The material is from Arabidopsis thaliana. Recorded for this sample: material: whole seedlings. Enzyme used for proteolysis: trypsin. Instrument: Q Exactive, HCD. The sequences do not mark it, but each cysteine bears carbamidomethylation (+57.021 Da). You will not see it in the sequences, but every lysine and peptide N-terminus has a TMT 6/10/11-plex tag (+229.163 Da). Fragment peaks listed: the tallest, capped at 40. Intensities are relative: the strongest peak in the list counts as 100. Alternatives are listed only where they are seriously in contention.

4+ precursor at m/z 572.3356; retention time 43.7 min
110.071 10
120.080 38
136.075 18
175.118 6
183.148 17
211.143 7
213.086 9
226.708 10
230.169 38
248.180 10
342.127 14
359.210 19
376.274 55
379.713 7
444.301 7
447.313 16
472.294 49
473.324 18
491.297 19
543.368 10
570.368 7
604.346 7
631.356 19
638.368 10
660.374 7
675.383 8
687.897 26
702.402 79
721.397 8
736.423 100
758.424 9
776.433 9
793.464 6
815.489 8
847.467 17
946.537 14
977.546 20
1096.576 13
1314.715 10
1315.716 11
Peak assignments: 376.27 is y1 | 491.30 is y2 | 638.37 is y3 | 977.55 is y6 | 631.36 is y8++ | 687.90 is y9++ | 736.42 is y10++ | 359.21 is b1 | 472.29 is b2 | 702.40 is b4 | 815.49 is b5 | 444.30 is a2 | 543.37 is a3 | 183.15 is int LP-CO | 211.14 is int LP | 721.40 is int PLQRPE | 120.08 is immonium F | 230.17 is tag ion
Match: ELVMLPLQRPELFDK
ID confidence: secure
Close rivals: none in contention
PTMs: only the fixed ones
Calculated mass: 2285.3223 Da
Precursor error: -3.9 ppm
Matched intensity: 69%
Backbone bonds with an ion: 10 of 14
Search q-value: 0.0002
Observed mass: 2285.313 Da